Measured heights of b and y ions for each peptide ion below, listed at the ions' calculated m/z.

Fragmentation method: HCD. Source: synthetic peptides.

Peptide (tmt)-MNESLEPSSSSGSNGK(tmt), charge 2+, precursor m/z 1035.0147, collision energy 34
361.211		19.0 "b1"
376.276		10.0 "y1"
433.297		15.0 "y2"
475.254		14.0 "b2"
547.340		9.0 "y3"
568.791		2.0 "y10++"
604.296		32.0 "b3"
634.372		6.0 "y4"
778.426		13.0 "y6"
804.412		32.0 "b5"
865.458		13.0 "y7"
933.455		91.0 "b6"
952.490		9.0 "y8"
1030.508		3.0 "b7"
1039.522		6.0 "y9"
1117.540		5.0 "b8"
1136.574		100.0 "y10"
1204.572		2.0 "b9"
1265.617		18.0 "y11"
1291.604		3.0 "b10"
1378.701		8.0 "y12"
1435.657		2.0 "b12"
1465.733		12.0 "y13"
1594.776		3.0 "y14"
1636.732		2.0 "b14"
1693.754		1.0 "b15"
1708.819		4.0 "y15"

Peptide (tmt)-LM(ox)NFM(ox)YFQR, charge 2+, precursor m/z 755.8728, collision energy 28
175.119		100.0 "y1"
303.178		14.0 "y2"
343.254		92.0 "b1"
450.246		12.0 "y3"
490.290		16.0 "b2"
604.333		13.0 "b3"
613.309		17.0 "y4"
751.401		23.0 "b4"
760.345		10.0 "y5"
898.436		25.0 "b5"
1021.456		10.0 "y7"
1061.500		21.0 "b6"
1168.491		14.0 "y8"
1208.568		17.0 "b7"
1336.627		6.0 "b8"

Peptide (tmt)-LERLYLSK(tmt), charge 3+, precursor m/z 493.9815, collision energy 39
232.158		2.0 "y2++"
314.703		46.0 "b3++"
343.254		16.0 "b1"
371.245		5.0 "b4++"
376.276		27.0 "y1"
452.776		10.0 "b5++"
463.308		100.0 "y2"
472.297		18.0 "b2"
504.824		16.0 "y6++"
509.318		6.0 "b6++"
552.834		6.0 "b7++"
569.345		8.0 "y7++"
576.392		42.0 "y3"
628.398		2.0 "b3"
739.455		16.0 "y4"
741.482		1.0 "b4"
852.539		7.0 "y5"
904.545		2.0 "b5"
1017.629		1.0 "b6"

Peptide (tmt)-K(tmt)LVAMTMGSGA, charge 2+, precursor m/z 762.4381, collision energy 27
147.076		6.0 "y2"
234.108		9.0 "y3"
291.130		7.0 "y4"
422.170		13.0 "y5"
501.333		33.0 "b5++"
523.218		8.0 "y6"
551.857		81.0 "b6++"
587.428		9.0 "b1"
617.377		63.0 "b7++"
645.888		91.0 "b8++"
654.259		3.0 "y7"
689.404		100.0 "b9++"
700.512		7.0 "b2"
717.914		55.0 "b10++"
725.296		2.0 "y8"
799.581		13.0 "b3"
870.618		13.0 "b4"
1001.658		13.0 "b5"
1102.706		13.0 "b6"
1233.746		6.0 "b7"
1290.768		4.0 "b8"

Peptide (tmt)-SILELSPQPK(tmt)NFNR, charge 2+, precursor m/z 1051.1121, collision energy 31
317.202		25.0 "b1"
430.286		50.0 "b2"
543.370		50.0 "b3"
672.413		100.0 "b4"
785.497		75.0 "b5"
872.529		75.0 "b6"
1004.584		50.0 "y6"
1097.640		25.0 "b8"
1229.695		100.0 "y8"
1316.727		50.0 "y9"
1429.811		25.0 "y10"

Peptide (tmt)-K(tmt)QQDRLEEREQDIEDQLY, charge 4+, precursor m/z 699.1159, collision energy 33
182.081		31.3 "y1"
295.165		8.1 "y2"
479.790		1.0 "b4++"
557.840		2.0 "b5++"
591.000		2.0 "b10+++"
633.686		1.0 "b11+++"
672.029		20.2 "b12+++"
678.904		3.0 "b7++"
709.723		3.0 "b13+++"
743.425		4.0 "b8++"
752.738		10.1 "b14+++"
791.080		100.0 "b15+++"
833.766		76.8 "b16+++"
871.461		10.1 "b17+++"
958.572		2.0 "b4"
1186.116		1.0 "b15++"
1250.146		1.0 "b16++"

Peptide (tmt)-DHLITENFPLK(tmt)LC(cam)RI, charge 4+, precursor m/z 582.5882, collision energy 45
241.632		16.0 "b2++"
288.203		2.0 "y2"
298.174		9.0 "b3++"
345.197		35.0 "b1"
354.716		1.0 "b4++"
405.240		1.0 "b5++"
448.234		3.0 "y3"
459.791		5.0 "y5++"
469.761		2.0 "b6++"
482.256		100.0 "b2"
516.333		2.0 "y6++"
561.318		3.0 "y4"
564.860		18.0 "y7++"
595.340		29.0 "b3"
638.394		6.0 "y8++"
695.416		4.0 "y9++"
708.424		5.0 "b4"
759.937		2.0 "y10++"
810.461		5.0 "y11++"
867.003		1.0 "y12++"
1031.660		1.0 "y6"
1128.712		6.0 "y7"

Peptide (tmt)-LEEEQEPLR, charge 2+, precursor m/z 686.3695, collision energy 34
175.119		73.0 "y1"
288.203		2.0 "y2"
343.254		37.0 "b1"
385.256		100.0 "y3"
472.297		32.0 "b2"
514.298		6.0 "y4"
601.339		36.0 "b3"
642.357		30.0 "y5"
730.382		42.0 "b4"
771.400		20.0 "y6"
858.441		37.0 "b5"
900.442		21.0 "y7"
987.483		73.0 "b6"
1029.485		23.0 "y8"
1084.536		6.0 "b7"
1197.620		17.0 "b8"